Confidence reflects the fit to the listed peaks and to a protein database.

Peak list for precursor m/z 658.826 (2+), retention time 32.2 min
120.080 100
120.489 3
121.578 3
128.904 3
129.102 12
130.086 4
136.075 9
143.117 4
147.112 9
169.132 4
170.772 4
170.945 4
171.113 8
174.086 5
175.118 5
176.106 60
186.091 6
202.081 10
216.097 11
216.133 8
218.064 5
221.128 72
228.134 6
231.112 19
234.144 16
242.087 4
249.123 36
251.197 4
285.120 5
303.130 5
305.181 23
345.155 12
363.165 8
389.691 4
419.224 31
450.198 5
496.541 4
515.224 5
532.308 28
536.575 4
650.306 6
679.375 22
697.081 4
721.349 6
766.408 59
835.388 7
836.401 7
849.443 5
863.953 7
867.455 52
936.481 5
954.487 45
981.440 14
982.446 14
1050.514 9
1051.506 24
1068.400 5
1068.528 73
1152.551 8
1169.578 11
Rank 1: FTNSTSFLNASK
Confidence in the match: 0.99
Mods: none
Elemental formula: C58H89N15O20
Bonds covered: 11 of 11
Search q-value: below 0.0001
Source protein: Uncharacterized protein (Fjoh_2531, A5FGV4)
Organism: Flavobacterium johnsoniae
Order not shown by the fragments: none
Labelled peaks: 147.112 is y1; 234.144 is y2; 305.181 is y3; 419.224 is y4; 532.308 is y5; 679.375 is y6; 766.408 is y7; 867.455 is y8; 954.487 is y9; 1068.528 is y10; 1169.578 is y11; 249.123 is b2; 363.165 is b3; 450.198 is b4; 129.102 is y1-H2O; 130.086 is y1-NH3; 216.133 is y2-H2O; 849.443 is y8-H2O; 936.481 is y9-H2O; 1050.514 is y10-H2O; 1051.506 is y10-NH3; 231.112 is b2-H2O; 345.155 is b3-H2O; 221.128 is a2; 650.306 is prec-NH3++; 174.086 is internal-NS-CO; 202.081 is internal-NS; 216.097 is internal-TN; 228.134 is internal-LN; 285.120 is internal-TNS-H2O; 303.130 is internal-TNS; 120.080 is F immonium

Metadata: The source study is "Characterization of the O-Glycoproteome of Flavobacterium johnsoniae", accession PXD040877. The sample comes from Flavobacterium johnsoniae UW101. Conditions of this sample: strain: UW101; extract: SDS-PAGE gel bands, trypsin digest. Proteins were subjected to digestion with trypsin. Acquired on Orbitrap Fusion Lumos.